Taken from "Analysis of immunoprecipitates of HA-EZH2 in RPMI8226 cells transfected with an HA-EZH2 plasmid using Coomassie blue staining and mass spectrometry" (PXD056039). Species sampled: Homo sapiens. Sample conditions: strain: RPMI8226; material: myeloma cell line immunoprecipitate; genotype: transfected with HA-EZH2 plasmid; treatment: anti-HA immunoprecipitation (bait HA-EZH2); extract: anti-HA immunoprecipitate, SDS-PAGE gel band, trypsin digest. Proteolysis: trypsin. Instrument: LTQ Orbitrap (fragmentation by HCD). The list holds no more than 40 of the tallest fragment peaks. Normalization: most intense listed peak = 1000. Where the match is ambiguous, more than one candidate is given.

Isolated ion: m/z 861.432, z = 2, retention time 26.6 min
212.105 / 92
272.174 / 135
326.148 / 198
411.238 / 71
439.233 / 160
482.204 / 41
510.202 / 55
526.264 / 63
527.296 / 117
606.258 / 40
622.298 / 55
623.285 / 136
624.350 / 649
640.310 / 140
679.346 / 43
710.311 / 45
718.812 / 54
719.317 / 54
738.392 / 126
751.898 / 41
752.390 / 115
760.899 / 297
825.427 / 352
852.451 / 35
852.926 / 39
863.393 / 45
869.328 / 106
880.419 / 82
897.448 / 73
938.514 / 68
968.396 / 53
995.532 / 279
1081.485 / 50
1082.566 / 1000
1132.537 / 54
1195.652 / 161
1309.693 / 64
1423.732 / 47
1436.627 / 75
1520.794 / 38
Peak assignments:
272.174 → y2 +PR
527.296 → y5 +PGT
624.350 → y6 +P
738.392 → y7 +N
825.427 → y8 +S
938.514 → y9 +I
995.532 → y10 +G
1082.566 → y11 +S
1195.652 → y12 +I
1309.693 → y13 +N
1423.732 → y14 +N
1520.794 → y15 +P
760.899 → y15 2+
640.310 → b6
897.448 → b9 +SGI
751.898 → y15-H2O 2+
752.390 → y15-NH3 2+
510.202 → b5-NH3
622.298 → b6-H2O
623.285 → b6-NH3
710.311 → b7-NH3
880.419 → b9-NH3
852.926 → precursor-NH3 2+
212.105 → internal PN
326.148 → internal PNN
439.233 → internal PNNI
526.264 → internal PNNIS
Top hit: NSPNNISGISNPPGTPR, probability 0.99
Molecular formula: C71H116N24O26; Calculated mass: 1720.8493 Da; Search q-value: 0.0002; Measured neutral mass: 1720.849 Da; Order not fixed by the main ion series: N1-S2, P13-T15, P16-R17